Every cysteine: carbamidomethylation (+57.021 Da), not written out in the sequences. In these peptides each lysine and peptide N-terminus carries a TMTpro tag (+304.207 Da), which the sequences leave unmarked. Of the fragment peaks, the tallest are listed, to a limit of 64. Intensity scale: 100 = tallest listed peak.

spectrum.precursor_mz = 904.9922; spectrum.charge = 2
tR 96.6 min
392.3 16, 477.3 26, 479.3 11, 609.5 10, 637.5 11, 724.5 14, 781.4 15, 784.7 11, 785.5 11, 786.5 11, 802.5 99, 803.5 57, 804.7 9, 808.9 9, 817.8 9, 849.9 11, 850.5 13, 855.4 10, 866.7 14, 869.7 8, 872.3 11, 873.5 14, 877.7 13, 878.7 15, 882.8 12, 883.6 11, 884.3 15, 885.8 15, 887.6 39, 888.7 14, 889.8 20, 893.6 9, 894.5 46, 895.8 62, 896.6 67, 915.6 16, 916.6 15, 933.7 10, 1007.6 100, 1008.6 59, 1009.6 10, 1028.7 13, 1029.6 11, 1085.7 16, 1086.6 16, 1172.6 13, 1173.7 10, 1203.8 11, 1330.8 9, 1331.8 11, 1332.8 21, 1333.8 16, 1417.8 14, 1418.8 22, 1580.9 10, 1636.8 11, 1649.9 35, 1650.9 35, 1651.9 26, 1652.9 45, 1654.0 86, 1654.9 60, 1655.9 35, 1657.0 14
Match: SSGTSGLLPVEQSSR
Certainty: 99%
Matched intensity: 46%
Bond coverage: 9 of 14
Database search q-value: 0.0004
Organism: Homo sapiens
Precursor neutral mass: 1807.970 Da
Stretches of unproven order: G3-T4, P9-V10, Q12-R15
Peak assignments: 392.3 = b1, 477.3 = y4, 479.3 = b2, 609.5 = a4, 637.5 = b4 or y12 2+, 724.5 = b5, 781.4 = b6, 802.5 = y7, 803.5 = y7 13C, 894.5 = b7, 895.8 = prec-H2O 2+, 915.6 = y8, 1007.6 = b8, 1008.6 = b8 13C, 1028.7 = y9, 1085.7 = y10, 1086.6 = b9-H2O, 1172.6 = y11, 1173.7 = y11 13C, 1203.8 = b10, 1330.8 = y13, 1332.8 = b11, 1333.8 = b11 13C, 1417.8 = y14

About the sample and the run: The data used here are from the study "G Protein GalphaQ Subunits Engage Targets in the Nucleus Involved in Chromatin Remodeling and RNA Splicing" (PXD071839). Organism: Homo sapiens. Conditions of this sample: strain: HEK293A; material: cells; extract: streptavidin pulldown of biotinylated proteins; multiplexed conditions: Galphaq(Q209L)-TurboID, Galphaq(wild type)-TurboID, TurboID-CaaX control. Cleaved with trypsin. Fragmentation was carried out by CID, with Orbitrap Fusion as the instrument. Fragments were measured at unit resolution, so match them within 0.5 m/z.